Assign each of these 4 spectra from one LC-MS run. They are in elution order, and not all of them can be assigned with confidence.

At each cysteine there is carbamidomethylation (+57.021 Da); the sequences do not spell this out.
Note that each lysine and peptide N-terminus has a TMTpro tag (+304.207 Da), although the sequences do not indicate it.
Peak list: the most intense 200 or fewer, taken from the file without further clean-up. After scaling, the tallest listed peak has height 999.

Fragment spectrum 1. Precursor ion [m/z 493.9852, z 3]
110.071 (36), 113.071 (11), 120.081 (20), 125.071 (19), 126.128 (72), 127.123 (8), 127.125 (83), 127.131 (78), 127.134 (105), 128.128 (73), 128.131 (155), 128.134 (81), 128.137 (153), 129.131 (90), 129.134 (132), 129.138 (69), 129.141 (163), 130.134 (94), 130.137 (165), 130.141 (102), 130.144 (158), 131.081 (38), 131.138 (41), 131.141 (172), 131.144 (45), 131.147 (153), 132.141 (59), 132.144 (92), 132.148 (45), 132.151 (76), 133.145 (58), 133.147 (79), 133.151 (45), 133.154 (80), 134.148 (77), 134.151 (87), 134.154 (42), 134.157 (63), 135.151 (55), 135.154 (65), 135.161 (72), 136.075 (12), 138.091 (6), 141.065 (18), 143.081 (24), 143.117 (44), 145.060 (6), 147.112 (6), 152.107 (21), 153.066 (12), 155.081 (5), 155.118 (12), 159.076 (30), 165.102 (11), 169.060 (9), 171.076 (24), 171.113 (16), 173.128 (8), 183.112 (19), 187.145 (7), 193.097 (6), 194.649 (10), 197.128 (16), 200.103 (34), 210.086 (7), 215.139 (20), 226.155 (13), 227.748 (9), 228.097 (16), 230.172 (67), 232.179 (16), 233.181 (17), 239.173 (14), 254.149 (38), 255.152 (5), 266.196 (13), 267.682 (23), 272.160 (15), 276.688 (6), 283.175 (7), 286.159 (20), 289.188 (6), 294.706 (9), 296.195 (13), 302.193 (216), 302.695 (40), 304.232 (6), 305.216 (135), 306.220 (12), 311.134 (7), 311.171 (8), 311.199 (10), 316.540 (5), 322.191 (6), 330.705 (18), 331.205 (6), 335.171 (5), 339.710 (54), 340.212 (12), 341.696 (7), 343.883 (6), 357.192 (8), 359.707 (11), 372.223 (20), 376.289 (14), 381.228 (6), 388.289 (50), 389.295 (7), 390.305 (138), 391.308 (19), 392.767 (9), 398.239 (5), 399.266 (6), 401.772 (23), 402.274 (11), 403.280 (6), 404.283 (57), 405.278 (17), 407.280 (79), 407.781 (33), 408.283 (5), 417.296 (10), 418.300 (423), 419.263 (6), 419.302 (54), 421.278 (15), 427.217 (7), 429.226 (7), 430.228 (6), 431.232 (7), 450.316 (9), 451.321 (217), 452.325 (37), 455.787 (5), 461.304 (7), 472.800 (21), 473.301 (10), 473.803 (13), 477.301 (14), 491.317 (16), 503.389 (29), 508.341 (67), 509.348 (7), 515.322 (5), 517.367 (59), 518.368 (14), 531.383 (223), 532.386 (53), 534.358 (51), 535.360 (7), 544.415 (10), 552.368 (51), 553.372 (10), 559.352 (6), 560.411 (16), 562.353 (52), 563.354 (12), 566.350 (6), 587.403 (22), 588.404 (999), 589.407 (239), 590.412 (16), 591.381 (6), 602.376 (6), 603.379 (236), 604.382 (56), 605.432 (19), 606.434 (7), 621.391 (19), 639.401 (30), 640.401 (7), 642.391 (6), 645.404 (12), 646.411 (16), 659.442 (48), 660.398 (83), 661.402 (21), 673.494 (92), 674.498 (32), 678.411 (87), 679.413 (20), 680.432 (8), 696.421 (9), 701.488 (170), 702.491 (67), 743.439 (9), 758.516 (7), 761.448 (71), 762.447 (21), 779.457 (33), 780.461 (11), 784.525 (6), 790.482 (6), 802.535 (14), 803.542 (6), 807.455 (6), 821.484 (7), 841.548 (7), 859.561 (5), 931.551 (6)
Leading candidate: unknown
Neutral mass: 1478.934 Da

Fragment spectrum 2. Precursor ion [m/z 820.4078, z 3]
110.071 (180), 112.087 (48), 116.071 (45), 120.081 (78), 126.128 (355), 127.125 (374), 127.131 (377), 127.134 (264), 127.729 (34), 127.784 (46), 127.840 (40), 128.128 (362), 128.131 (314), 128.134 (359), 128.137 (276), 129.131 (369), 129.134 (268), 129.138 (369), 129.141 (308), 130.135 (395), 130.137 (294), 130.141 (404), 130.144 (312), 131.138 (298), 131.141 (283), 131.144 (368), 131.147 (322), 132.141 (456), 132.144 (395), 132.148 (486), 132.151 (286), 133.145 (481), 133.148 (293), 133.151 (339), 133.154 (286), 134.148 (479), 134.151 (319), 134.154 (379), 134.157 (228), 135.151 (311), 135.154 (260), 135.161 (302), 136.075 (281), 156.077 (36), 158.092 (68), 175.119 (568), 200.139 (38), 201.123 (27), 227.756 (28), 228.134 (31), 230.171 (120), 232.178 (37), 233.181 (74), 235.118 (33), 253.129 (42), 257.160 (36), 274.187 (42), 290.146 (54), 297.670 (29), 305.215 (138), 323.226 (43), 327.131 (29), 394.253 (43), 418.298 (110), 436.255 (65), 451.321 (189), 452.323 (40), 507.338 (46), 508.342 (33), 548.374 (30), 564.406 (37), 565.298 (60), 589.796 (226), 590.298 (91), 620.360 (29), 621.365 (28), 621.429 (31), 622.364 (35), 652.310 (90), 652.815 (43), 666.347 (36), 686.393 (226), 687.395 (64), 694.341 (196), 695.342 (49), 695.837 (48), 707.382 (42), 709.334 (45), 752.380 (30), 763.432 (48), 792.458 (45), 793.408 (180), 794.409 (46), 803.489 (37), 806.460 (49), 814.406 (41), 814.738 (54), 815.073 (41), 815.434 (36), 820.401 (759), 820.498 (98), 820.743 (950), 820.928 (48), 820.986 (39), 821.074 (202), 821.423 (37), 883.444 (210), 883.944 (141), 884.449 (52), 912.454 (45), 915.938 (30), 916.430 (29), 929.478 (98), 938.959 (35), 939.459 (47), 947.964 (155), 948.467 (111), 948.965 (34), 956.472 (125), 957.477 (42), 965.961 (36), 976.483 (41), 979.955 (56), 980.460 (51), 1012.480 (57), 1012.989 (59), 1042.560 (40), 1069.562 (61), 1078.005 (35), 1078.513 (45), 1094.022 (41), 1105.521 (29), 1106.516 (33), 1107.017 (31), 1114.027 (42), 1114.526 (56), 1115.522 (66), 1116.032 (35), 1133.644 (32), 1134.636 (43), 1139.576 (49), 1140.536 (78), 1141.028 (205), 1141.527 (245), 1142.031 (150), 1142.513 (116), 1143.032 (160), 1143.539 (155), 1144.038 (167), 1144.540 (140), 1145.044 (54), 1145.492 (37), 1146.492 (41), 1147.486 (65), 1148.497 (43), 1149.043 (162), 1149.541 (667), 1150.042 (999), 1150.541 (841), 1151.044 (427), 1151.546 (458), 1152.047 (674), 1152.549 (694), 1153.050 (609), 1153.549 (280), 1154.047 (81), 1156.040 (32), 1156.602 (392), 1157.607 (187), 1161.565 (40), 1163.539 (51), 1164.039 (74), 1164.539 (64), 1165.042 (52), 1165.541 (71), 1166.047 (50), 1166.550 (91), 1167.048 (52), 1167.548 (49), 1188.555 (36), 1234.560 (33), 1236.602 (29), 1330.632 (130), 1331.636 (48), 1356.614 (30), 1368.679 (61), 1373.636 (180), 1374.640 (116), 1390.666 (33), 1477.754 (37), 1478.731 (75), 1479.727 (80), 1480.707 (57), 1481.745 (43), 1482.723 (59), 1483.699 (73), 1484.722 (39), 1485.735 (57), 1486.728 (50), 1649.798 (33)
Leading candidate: MEEVYLPDNINEGQVQVR plus a sodium ion in place of a proton (+21.982 Da), site not determined [high]
Neutral mass: 2458.202 Da
Annotated peaks:
| m/z | ion |
|---|---|
| 175.119 | y1+ +R |
| 274.187 | y2+ +V |
| 686.393 | y6+ |
| 815.434 | y7+ +E |
| 929.478 | y8+ +N |
| 1042.560 | y9+ +I |
| 1156.602 | y10+ +N |
| 1390.666 | y12+ +PD(na) |
| 752.380 | y13++ +L |
| 883.444 | y15++ +VY |
| 947.964 | y16++ +E |
| 1012.480 | y17++ +E |
| 436.255 | b1+ +M |
| 565.298 | b2+ +E |
| 694.341 | b3+ +E |
| 793.408 | b4+ +V |
| 956.472 | b5+ +Y |
| 1069.562 | b6+ +L |
| 158.092 | y1-NH3+ |
| 257.160 | y2-NH3+ |
| 912.454 | y8-NH3+ |
| 1139.576 | y10-NH3+ |
| 1373.636 | y12-NH3+ |
| 1485.735 | y13-H2O+ |
| 1649.798 | y14-NH3+ |
| 938.959 | y16-H2O++ |
| 939.459 | y16-NH3++ |
| 666.347 | a3+ |
| 814.406 | precursor-H2O+++ |
| 200.139 | internal-NI-CO |
| 228.134 | internal-NI |
| 112.087 | R-NH3 immonium |
| 136.075 | Y immonium |
| 305.215 | whole tag |
| 126.128 | reporter |
| 127.125 | reporter |
| 127.131 | reporter |
| 127.134 | reporter |
| 128.128 | reporter |
| 128.131 | reporter |
| 128.134 | reporter |
| 128.137 | reporter |
| 129.131 | reporter |
| 129.134 | reporter |
| 129.138 | reporter |
| 129.141 | reporter |
| 130.135 | reporter |
| 130.137 | reporter |
| 130.141 | reporter |
| 130.144 | reporter |
| 131.138 | reporter |
| 131.141 | reporter |
| 131.144 | reporter |
| 131.147 | reporter |
| 132.141 | reporter |
| 132.144 | reporter |
| 132.148 | reporter |
| 132.151 | reporter |
| 133.145 | reporter |
| 133.148 | reporter |
| 133.151 | reporter |
| 133.154 | reporter |
| 134.148 | reporter |
| 134.151 | reporter |
| 134.154 | reporter |
| 134.157 | reporter |
| 135.151 | reporter |
| 135.154 | reporter |
| 135.161 | reporter |
| 687.395 | y6+ isotope |
| 695.342 | b3+ isotope |
| 794.409 | b4+ isotope |
| 814.738 | precursor-H2O+++ isotope |
| 815.073 | precursor-H2O+++ 2nd isotope |
| 883.944 | y15++ isotope |
| 884.449 | y15++ 2nd isotope |
| 948.467 | y16++ isotope |
| 948.965 | y16++ 2nd isotope |
| 957.477 | b5+ isotope |
| 1012.989 | y17++ isotope |
| 1157.607 | y10+ isotope |
| 1374.640 | y12-NH3+ isotope |
| 1486.728 | y13-H2O+ isotope |

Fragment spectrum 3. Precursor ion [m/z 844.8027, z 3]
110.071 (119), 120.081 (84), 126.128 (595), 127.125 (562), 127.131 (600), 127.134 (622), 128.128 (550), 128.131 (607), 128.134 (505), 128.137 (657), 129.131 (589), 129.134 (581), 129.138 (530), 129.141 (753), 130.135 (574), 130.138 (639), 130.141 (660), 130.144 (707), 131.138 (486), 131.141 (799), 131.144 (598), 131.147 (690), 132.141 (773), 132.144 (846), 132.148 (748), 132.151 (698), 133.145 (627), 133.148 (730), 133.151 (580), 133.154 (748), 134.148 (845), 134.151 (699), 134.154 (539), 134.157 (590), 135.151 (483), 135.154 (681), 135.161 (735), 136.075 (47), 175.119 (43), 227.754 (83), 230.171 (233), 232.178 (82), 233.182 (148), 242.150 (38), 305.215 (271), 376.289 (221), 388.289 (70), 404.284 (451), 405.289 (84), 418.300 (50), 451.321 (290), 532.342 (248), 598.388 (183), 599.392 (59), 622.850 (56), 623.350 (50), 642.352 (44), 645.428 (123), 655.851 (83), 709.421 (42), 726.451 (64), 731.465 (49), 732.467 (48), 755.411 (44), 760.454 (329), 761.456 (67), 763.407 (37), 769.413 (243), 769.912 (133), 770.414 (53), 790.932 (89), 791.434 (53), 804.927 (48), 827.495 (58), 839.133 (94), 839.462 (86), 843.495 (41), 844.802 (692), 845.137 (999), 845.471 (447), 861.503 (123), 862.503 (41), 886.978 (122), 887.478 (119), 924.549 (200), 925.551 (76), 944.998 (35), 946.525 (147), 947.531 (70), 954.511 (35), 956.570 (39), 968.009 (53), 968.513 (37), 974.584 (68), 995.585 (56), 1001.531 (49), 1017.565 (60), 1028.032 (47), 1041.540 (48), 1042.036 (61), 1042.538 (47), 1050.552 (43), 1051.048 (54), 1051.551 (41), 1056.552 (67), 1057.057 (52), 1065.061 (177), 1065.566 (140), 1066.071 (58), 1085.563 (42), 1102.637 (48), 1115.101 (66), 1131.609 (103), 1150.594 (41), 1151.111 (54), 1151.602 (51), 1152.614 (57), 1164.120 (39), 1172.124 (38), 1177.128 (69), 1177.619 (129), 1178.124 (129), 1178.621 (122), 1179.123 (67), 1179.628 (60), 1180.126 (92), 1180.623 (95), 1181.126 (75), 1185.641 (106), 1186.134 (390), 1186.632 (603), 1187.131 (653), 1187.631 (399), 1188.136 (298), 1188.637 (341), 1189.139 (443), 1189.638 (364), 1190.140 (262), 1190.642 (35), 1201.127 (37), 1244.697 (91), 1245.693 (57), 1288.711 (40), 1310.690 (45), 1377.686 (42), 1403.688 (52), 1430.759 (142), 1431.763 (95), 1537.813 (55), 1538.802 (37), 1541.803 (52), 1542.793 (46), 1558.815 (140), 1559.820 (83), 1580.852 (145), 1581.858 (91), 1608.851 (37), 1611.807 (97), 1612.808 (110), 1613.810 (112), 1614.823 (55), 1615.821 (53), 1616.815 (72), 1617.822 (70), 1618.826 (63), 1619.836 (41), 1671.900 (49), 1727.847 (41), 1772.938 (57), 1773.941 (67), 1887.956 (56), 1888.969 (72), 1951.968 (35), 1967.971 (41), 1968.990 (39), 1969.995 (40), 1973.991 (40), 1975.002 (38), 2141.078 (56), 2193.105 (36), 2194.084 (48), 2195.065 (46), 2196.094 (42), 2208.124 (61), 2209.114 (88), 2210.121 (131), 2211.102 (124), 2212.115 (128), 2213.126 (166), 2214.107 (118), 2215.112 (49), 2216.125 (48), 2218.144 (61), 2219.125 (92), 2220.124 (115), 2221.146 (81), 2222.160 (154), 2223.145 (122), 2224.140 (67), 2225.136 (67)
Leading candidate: none found
Neutral mass: 2531.386 Da

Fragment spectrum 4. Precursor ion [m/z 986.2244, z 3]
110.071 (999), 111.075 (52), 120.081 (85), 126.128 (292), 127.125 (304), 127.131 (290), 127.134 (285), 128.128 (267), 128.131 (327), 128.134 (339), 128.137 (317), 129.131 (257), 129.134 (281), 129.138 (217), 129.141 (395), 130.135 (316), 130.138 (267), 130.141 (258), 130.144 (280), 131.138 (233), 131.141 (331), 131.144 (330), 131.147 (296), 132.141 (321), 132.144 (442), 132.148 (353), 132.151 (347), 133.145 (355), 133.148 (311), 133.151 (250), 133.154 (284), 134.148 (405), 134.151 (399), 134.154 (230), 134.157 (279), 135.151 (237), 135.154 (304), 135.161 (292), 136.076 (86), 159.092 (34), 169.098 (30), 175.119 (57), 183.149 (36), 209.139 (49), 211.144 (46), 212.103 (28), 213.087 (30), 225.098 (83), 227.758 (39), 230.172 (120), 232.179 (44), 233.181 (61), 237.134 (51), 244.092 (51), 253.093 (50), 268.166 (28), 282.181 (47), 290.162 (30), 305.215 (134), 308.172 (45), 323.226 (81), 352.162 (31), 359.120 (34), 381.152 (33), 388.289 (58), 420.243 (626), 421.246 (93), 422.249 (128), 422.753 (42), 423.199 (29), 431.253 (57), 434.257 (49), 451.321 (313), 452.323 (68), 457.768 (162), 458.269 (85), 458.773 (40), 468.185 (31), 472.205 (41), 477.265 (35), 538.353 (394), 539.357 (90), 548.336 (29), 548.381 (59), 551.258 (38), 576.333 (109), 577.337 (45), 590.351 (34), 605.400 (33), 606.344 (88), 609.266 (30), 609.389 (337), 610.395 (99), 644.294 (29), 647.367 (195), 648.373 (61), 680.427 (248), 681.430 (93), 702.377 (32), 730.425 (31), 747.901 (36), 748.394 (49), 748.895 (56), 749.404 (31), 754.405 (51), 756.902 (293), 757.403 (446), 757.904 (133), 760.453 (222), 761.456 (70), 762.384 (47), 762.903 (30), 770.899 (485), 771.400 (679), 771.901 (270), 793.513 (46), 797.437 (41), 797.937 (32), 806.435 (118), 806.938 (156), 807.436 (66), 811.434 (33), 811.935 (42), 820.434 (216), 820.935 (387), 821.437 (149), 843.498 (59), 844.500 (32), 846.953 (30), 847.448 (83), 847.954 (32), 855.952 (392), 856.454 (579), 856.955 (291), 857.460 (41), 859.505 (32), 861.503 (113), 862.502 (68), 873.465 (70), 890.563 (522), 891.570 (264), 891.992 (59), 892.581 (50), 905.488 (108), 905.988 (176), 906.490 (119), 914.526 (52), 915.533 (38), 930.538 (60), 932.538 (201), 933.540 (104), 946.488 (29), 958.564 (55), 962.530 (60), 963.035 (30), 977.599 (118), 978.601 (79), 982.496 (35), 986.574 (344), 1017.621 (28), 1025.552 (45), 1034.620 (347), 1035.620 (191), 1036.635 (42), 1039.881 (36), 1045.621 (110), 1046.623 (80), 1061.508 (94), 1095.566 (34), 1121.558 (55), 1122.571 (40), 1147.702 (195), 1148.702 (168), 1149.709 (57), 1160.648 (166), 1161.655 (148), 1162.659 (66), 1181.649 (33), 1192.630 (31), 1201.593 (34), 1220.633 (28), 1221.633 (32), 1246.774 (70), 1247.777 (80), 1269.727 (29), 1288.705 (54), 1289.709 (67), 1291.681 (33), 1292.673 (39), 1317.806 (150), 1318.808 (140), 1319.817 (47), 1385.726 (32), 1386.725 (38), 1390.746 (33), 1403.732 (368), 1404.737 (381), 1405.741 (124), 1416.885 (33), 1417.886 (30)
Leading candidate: N(deam)GVALTALDQDHVAVLGSPLAASK [very high]
Mods: deamidation on N1; Theoretical neutral mass: 2955.6526 Da; Error: -0.4 ppm; Explained intensity: 84%; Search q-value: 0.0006; Neutral mass: 2955.651 Da
Annotated peaks:
| m/z | ion |
|---|---|
| 451.321 | y1+ +K |
| 538.353 | y2+ +S |
| 609.389 | y3+ +A |
| 680.427 | y4+ +A |
| 793.513 | y5+ +L |
| 890.563 | y6+ +P |
| 977.599 | y7+ +S |
| 1034.620 | y8+ +G |
| 1147.702 | y9+ +L |
| 1246.774 | y10+ +V |
| 1317.806 | y11+ +A |
| 1416.885 | y12+ +V |
| 420.243 | b1+ +N(deam) |
| 477.265 | b2+ +G |
| 576.333 | b3+ +V |
| 647.367 | b4+ +A |
| 760.453 | b5+ +L |
| 861.503 | b6+ +T |
| 932.538 | b7+ +A |
| 1045.621 | b8+ +L |
| 1160.648 | b9+ +D |
| 1288.705 | b10+ +Q |
| 1403.732 | b11+ +D |
| 770.899 | b12++ +H |
| 820.434 | b13++ +V |
| 855.952 | b14++ +A |
| 905.488 | b15++ +V |
| 843.498 | b6-H2O+ |
| 914.526 | b7-H2O+ |
| 1385.726 | b11-H2O+ |
| 1386.725 | b11-NH3+ |
| 762.384 | b12-NH3++ |
| 811.434 | b13-H2O++ |
| 846.953 | b14-H2O++ |
| 847.448 | b14-NH3++ |
| 1025.552 | b18-NH3++ |
| 548.336 | a3+ |
| 1017.621 | a8+ |
| 183.149 | internal-PL-CO |
| 209.139 | internal-HV-CO |
| 211.144 | internal-PL |
| 225.098 | internal-DH-CO |
| 237.134 | internal-HV |
| 244.092 | internal-DQ |
| 253.093 | internal-DH |
| 282.181 | internal-PLA |
| 308.172 | internal-HVA |
| 352.162 | internal-DHV |
| 359.120 | internal-DQD |
| 381.152 | internal-QDH |
| 423.199 | internal-DHVA |
| 472.205 | internal-LDQD |
| 110.071 | H immonium |
| 305.215 | whole tag |
| 126.128 | reporter |
| 127.125 | reporter |
| 127.131 | reporter |
| 127.134 | reporter |
| 128.128 | reporter |
| 128.131 | reporter |
| 128.134 | reporter |
| 128.137 | reporter |
| 129.131 | reporter |
| 129.134 | reporter |
| 129.138 | reporter |
| 129.141 | reporter |
| 130.135 | reporter |
| 130.138 | reporter |
| 130.141 | reporter |
| 130.144 | reporter |
| 131.138 | reporter |
| 131.141 | reporter |
| 131.144 | reporter |
| 131.147 | reporter |
| 132.141 | reporter |
| 132.144 | reporter |
| 132.148 | reporter |
| 132.151 | reporter |
| 133.145 | reporter |
| 133.148 | reporter |
| 133.151 | reporter |
| 133.154 | reporter |
| 134.148 | reporter |
| 134.151 | reporter |
| 134.154 | reporter |
| 134.157 | reporter |
| 135.151 | reporter |
| 135.154 | reporter |
| 135.161 | reporter |
| 111.075 | H immonium isotope |
| 421.246 | b1+ isotope |
| 452.323 | y1+ isotope |
| 539.357 | y2+ isotope |
| 577.337 | b3+ isotope |
| 610.395 | y3+ isotope |
| 648.373 | b4+ isotope |
| 681.430 | y4+ isotope |
| 761.456 | b5+ isotope |
| 771.400 | b12++ isotope |
| 771.901 | b12++ 2nd isotope |
| 811.935 | b13-H2O++ isotope |
| 820.935 | b13++ isotope |
| 821.437 | b13++ 2nd isotope |
| 844.500 | b6-H2O+ isotope |
| 847.954 | b14-NH3++ isotope |
| 856.454 | b14++ isotope |
| 856.955 | b14++ 2nd isotope |
| 857.460 | b14++ 3rd isotope |
| 862.502 | b6+ isotope |
| 891.570 | y6+ isotope |
| 892.581 | y6+ 2nd isotope |
| 905.988 | b15++ isotope |
| 906.490 | b15++ 2nd isotope |
| 915.533 | b7-H2O+ isotope |
| 933.540 | b7+ isotope |
| 978.601 | y7+ isotope |
| 1035.620 | y8+ isotope |
| 1046.623 | b8+ isotope |
| 1148.702 | y9+ isotope |
| 1149.709 | y9+ 2nd isotope |
| 1161.655 | b9+ isotope |
| 1162.659 | b9+ 2nd isotope |
| 1247.777 | y10+ isotope |
| 1289.709 | b10+ isotope |
| 1318.808 | y11+ isotope |
| 1319.817 | y11+ 2nd isotope |
| 1404.737 | b11+ isotope |
| 1405.741 | b11+ 2nd isotope |
| 1417.886 | y12+ isotope |

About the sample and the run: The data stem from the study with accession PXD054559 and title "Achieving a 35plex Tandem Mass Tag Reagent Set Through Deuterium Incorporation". Sample origin: Homo sapiens. Sample details: material: cells. Digestion of the proteins employed trypsin. How were the ions fragmented? By HCD.